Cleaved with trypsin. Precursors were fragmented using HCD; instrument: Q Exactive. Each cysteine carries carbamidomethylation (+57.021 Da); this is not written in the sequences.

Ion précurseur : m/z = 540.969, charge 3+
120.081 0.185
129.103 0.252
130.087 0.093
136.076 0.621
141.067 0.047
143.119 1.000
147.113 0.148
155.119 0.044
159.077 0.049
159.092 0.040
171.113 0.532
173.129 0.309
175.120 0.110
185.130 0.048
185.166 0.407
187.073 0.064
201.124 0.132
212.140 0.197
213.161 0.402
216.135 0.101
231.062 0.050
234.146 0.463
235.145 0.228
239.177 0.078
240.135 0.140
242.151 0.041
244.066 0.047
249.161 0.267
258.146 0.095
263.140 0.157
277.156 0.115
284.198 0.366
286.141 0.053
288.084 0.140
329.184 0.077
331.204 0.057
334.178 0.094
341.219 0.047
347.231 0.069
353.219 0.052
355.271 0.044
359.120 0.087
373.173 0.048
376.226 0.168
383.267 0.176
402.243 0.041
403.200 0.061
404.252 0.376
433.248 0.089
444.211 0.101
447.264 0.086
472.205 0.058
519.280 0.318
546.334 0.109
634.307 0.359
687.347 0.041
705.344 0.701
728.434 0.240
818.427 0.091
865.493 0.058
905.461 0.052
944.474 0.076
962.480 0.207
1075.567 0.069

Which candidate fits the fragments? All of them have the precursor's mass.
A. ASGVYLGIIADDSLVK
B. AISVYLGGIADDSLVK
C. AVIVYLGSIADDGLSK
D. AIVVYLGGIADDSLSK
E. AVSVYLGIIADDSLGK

It is C, AVIVYLGSIADDGLSK. The b and y ion matches total 2 for A, 2 for B, 15 for C, 10 for D and 8 for E.

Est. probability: 99%
Fragment ions: 129.103 is y1-H2O, 130.087 is y1-NH3, 136.076 is Imm-Y, 143.119 is a2, 147.113 is y1, 159.077 is int(AD-CO), 171.113 is b2, 173.129 is int(SI-CO), 185.130 is int(IA), 185.166 is int(VI-CO), 187.073 is int(AD), 201.124 is int(SI), 213.161 is int(VI), 216.135 is y2-H2O, 231.062 is int(DD), 234.146 is y2, 235.145 is int(VY-CO), 240.135 is int(LGS-H2O), 249.161 is int(YL-CO), 258.146 is int(LGS), 263.140 is int(VY), 277.156 is int(YL), 284.198 is b3, 286.141 is int(DGL), 288.084 is int(DDG), 329.184 is int(GSIA), 334.178 is int(YLG), 347.231 is y3, 355.271 is a4, 359.120 is int(ADDG), 373.173 is int(DGLS), 376.226 is int(IVY), 383.267 is b4, 404.252 is y4, 433.248 is int(VYLG), 519.280 is y5, 546.334 is b5, 634.307 is y6, 705.344 is y7, 818.427 is y8, 905.461 is y9, 944.474 is y10-H2O, 962.480 is y10, 1075.567 is y11